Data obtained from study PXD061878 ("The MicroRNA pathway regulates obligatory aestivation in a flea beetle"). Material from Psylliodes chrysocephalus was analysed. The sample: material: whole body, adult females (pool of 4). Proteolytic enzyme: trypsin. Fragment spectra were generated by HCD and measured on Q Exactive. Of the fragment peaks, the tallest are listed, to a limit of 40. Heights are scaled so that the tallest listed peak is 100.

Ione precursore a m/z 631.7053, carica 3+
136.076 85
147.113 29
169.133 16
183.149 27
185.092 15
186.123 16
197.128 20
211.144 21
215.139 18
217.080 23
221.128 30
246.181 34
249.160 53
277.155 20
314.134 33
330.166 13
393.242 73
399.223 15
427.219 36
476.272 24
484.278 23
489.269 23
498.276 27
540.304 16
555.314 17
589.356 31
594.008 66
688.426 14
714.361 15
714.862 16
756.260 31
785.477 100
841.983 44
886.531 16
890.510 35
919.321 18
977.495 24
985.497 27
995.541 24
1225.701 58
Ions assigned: y1+ at 147.113, internal PV-CO at 169.133, a2+ at 183.149, internal PS at 185.092, internal PV at 197.128, b2+ at 211.144, internal LT at 215.139, internal SE at 217.080, y2+ at 246.181, internal PSE at 314.134, internal SEI at 330.166, y7++ at 393.242, a4+ at 399.223, b4+ at 427.219, y4+ at 476.272, b5+ at 540.304, internal PSEIK at 555.314, y5+ at 589.356, y16+++ at 594.008, y6+ at 688.426, y7+ at 785.477, y15++ at 841.983, y8+ at 886.531, y16++ at 890.510, y11+ at 1225.701
Sequences that fit:
1) IPSEIKPELTPVITEVK (99%)
Modified residues: none
Molecular formula: C87H149N19O27
Theoretical neutral mass: 1892.0870 Da
Intensity explained: 65%
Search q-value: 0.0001
Precursor neutral mass: 1892.094 Da